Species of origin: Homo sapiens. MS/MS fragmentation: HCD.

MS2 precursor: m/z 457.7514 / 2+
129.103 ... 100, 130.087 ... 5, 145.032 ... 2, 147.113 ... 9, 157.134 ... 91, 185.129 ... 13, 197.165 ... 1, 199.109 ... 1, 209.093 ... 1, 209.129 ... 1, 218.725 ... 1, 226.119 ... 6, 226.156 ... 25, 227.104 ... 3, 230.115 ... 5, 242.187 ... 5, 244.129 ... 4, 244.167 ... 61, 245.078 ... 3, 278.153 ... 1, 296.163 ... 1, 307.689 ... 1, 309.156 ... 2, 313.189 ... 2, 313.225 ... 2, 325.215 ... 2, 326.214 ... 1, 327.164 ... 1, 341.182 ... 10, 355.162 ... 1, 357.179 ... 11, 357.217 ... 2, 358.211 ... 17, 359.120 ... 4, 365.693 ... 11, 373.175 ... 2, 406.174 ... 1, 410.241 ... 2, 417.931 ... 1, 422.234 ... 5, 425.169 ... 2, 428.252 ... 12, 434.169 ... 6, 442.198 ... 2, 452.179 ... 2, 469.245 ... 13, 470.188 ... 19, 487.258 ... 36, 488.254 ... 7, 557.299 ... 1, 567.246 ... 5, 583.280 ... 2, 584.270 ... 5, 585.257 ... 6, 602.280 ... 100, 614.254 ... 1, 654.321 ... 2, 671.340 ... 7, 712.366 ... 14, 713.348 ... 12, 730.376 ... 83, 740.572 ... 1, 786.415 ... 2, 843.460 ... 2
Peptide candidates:
1) ALKDENPK | very high
Modified residues: none; Taxon: Homo sapiens; Measured neutral mass: 913.488 Da; Stretches of unproven order: none
Fragment ions: 129.10: y1-18; 130.09: y1-17; 147.11: y1; 157.13: a2; 185.13: b2; 226.16: y2-18; 242.19: internal LK; 244.13: y4^2+; 244.17: y2; 245.08: internal DE; 313.23: b3; 327.16: b6-18^2+; 341.18: y3-17; 355.16: internal KDE-18; 357.18: y6-17^2+; 357.22: internal LKD; 358.21: y3; 359.12: internal DEN; 365.69: y6^2+; 373.18: internal KDE; 410.24: b4-18; 422.23: y7^2+; 428.25: b4; 469.25: y4-18; 487.26: y4; 557.30: b5; 584.27: y5-18; 585.26: y5-17; 602.28: y5; 671.34: b6; 712.37: y6-18; 713.35: y6-17; 730.38: y6; 843.46: y7